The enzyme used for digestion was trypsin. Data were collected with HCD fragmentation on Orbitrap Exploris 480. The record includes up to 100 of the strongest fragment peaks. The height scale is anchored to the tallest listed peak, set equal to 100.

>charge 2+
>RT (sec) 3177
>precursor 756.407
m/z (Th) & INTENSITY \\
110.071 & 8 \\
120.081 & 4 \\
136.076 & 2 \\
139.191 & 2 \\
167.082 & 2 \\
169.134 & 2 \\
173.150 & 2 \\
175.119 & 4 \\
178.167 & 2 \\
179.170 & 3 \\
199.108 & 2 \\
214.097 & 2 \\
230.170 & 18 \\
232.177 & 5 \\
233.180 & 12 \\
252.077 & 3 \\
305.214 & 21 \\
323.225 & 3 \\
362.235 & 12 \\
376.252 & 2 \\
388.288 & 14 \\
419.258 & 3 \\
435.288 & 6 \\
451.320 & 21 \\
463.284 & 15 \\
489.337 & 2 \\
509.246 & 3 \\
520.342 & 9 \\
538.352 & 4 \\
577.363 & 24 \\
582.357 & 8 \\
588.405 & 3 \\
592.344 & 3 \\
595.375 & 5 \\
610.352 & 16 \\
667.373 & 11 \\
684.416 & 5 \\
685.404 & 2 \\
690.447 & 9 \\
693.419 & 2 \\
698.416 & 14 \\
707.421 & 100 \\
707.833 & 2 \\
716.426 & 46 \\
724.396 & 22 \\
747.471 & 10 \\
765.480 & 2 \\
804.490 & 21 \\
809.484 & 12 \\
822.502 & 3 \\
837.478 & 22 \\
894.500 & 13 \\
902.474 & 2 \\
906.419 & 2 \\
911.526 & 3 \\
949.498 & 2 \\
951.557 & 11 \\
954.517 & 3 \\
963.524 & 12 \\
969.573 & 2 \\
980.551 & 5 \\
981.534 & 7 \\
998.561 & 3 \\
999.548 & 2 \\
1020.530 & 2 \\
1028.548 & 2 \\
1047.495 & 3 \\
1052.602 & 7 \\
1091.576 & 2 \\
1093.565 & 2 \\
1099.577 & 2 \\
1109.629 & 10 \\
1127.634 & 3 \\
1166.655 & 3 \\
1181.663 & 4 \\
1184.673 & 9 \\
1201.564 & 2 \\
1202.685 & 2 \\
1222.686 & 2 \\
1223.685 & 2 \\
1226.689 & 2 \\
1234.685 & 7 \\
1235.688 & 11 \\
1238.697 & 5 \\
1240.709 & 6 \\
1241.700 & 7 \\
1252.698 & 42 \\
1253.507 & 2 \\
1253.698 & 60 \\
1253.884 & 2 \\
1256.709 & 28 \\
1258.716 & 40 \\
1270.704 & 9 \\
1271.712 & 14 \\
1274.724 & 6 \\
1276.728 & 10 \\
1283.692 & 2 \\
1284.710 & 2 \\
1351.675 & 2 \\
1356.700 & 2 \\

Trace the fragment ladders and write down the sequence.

The precursor ion (m/z 756.407, charge 2+) has a neutral mass of 1510.799 Da.

The b ladder begins at 1.007 (a proton) and is read from the N-terminus:
b1 362.235: +361.228 = G with the terminal +304.21
b2 463.284: +101.049 = T
b3 610.352: +147.068 = F
b4 667.373: +57.021 = G
b5 724.396: +57.023 = G
b6 837.478: +113.082 = L/I
b7 894.500: +57.022 = G
What is left from the last b ion to MH+ less water: 599.30 = residues left unassigned

The steps fix (tmtpro)-GTFGGLG[gap 599.30], where a mass stands for residues that they leave open. Any L could be I.

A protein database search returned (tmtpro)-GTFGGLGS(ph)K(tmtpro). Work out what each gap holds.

S(ph)K(tmtpro) accounts for the 599.30 gap (calc. 599.300).
Its calculated mass is 1510.804 Da, and the precursor gives 1510.799.

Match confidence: almost certain
Peak annotations:
precursor-H3PO4++	707.421
y3-H3PO4	577.363
b6	837.478
b5	724.396
y1	451.320
y6-H3PO4	804.490
cleaved tag	305.214
b3	610.352
b2	463.284
b7	894.500
a6	809.484
b8-H3PO4	963.524
b1	362.235
y7-H3PO4	951.557
b4	667.373
y5-H3PO4	747.471
y4-H3PO4	690.447
y2-H3PO4	520.342
a3	582.357
y8-H3PO4	1052.602
a2	435.288
immonium F	120.081
b3-H2O	592.344
y6	902.474